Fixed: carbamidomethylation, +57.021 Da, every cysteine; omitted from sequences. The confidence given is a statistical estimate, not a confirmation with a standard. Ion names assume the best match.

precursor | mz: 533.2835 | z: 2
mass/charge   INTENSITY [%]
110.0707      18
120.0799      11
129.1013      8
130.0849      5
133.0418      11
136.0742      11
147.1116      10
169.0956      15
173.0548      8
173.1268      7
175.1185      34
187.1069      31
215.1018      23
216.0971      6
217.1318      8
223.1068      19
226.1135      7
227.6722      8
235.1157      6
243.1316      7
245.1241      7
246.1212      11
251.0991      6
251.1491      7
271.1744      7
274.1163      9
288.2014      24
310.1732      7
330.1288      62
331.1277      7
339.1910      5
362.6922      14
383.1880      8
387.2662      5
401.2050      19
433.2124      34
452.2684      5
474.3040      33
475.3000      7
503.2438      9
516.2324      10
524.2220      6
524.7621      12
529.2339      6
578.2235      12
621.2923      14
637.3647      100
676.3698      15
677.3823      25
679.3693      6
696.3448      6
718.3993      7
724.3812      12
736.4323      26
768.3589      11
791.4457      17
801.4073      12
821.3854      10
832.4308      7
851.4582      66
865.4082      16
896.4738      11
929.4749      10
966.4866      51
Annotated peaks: y1+ at 175.1185; y2+ at 288.2014; y3+ at 387.2662; y4+ at 474.3040; y5+ at 637.3647; y6+ at 736.4323; y7+ at 851.4582; y8+ at 966.4866; b2+ at 215.1018; b3+ at 330.1288; y2-NH3+ at 271.1744; a2+ at 187.1069; prec-NH3++ at 524.7621; immonium Y at 136.0742
Proposed peptide: VDDVYSVLR (prob. 99%)
Mods: none | Share of listed intensity explained: 48% | Bonds covered: 8 of 8 | Species: Homo sapiens | Observed mass: 1064.552 Da

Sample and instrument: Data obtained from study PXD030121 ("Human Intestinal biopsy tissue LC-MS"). Species sampled: Homo sapiens. Proteomic analysis of colon biopsy tissue from ulcerative colitis patients, comparing responders and non-responders to infliximab, and severe versus mild disease without infliximab history. The aim is to identify candidate drug targets and predictors of non-response to infliximab. Sample details: material: colon biopsy tissue; clinical group: severe ulcerative colitis; treatment: none (no infliximab history). The enzyme used for digestion was trypsin. Fragmentation: HCD; instrument: Orbitrap Exploris 480.